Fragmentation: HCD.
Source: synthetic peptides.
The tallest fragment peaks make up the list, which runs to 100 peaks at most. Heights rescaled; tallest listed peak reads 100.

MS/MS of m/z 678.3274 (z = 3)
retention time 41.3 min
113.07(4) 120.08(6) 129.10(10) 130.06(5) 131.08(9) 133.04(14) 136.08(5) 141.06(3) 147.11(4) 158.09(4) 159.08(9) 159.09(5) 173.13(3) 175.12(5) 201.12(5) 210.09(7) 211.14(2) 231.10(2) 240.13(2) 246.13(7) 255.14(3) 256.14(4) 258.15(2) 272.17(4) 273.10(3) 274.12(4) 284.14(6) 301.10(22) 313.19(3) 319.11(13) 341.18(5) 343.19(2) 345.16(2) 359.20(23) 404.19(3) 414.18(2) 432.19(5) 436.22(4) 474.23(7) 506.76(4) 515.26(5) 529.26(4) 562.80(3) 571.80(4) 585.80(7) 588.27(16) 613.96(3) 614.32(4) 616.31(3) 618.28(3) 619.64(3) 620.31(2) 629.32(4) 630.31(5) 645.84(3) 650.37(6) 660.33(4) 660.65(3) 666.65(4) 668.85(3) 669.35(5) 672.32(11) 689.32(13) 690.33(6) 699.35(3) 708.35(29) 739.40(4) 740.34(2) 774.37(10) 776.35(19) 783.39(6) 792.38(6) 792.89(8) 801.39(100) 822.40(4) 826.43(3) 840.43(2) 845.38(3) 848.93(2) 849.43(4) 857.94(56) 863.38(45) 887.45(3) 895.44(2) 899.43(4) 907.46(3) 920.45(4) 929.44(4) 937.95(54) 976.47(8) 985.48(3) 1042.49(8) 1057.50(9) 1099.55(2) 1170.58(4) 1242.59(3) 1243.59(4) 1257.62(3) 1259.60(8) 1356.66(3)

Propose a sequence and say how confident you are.
GTC[Carbamidomethyl]LWRPWLSSTNDSPR (99%)

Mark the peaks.
y1: 175.12
y2: 272.17
y3: 359.20
y4: 474.23
y5: 588.27
y6: 689.32
y6(2+): 345.16
y7: 776.35
y8: 863.38
y9: 976.47
y11: 1259.60
y11(2+): 630.31
y12(2+): 708.35
y13(2+): 801.39
y14(2+): 857.94
y15(2+): 937.95
b2: 159.08
b3: 319.11
b4: 432.19
b5: 618.28
b6: 774.37
b7(2+): 436.22
b8: 1057.50
b8(2+): 529.26
b9: 1170.58
b9(2+): 585.80
b10: 1257.62
b10(2+): 629.32
y1-NH3: 158.09
y2-NH3: 255.14
y8-H2O: 845.38
y11-NH3: 1242.59
y12-H2O(2+): 699.35
y13-H2O(2+): 792.38
y13-NH3(2+): 792.89
y14-H2O(2+): 848.93
y14-NH3(2+): 849.43
y15-NH3(2+): 929.44
b2-H2O: 141.06
b3-H2O: 301.10
b4-H2O: 414.18
b10-H2O(2+): 620.31
a2: 131.08
a4: 404.19
prec-H2O(3+): 672.32
int. LS-CO: 173.13
int. LS: 201.12
int. C[Carbamidomethyl]L-CO: 246.13
int. PW-CO: 256.14
int. C[Carbamidomethyl]L: 274.12
int. PW: 284.14
int. WR: 343.19
int. C[Carbamidomethyl]LWR: 616.31
imm(C(cam)): 133.04
imm(W): 159.09

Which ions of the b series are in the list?
b2, b3, b4, b5, b6, b7, b8, b9 and b10.

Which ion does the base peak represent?
The ion y13(2+) accounts for m/z 801.39: the last 13 residues (WRPWLSSTNDSPR), charge 2+.